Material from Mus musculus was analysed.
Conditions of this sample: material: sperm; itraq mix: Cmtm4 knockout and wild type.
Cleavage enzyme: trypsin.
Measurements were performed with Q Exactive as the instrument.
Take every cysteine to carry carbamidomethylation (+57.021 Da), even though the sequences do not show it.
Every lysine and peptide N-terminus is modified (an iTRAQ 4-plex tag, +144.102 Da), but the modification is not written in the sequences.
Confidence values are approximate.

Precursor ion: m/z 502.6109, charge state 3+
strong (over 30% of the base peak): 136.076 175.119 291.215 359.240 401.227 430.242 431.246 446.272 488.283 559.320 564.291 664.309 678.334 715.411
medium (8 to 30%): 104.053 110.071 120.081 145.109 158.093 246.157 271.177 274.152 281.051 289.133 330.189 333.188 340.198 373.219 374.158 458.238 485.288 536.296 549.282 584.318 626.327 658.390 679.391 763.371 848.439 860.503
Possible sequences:
1. NAAYNLGVAEAIR | 99%
Chemical formula: C63[13C]3H108N19[15N]O20
Calculated mass: 1504.8120 Da
Precursor error: -0.7 ppm
Explained intensity: 57%
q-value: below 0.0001
Protein: Coiled-coil domain-containing protein 81 (Ccdc81, Q9D5W4)
Location: 386-398
Organism: Mus musculus
Precursor neutral mass: 1504.811 Da
Residues the ladder does not order: N1-A2, A11-I12
Annotation:
- 678.33: b5
- 175.12: y1
- 559.32: y5
- 715.41: y7
- 401.23: b3
- 564.29: b4
- 136.08: immonium Y
- 488.28: y4
- 359.24: y3
- 658.39: y6
- 145.11: cleaved tag
- 848.44: b7
- 158.09: y1-NH3
- 271.18: y2-NH3
- 330.19: b2
- 536.30: a4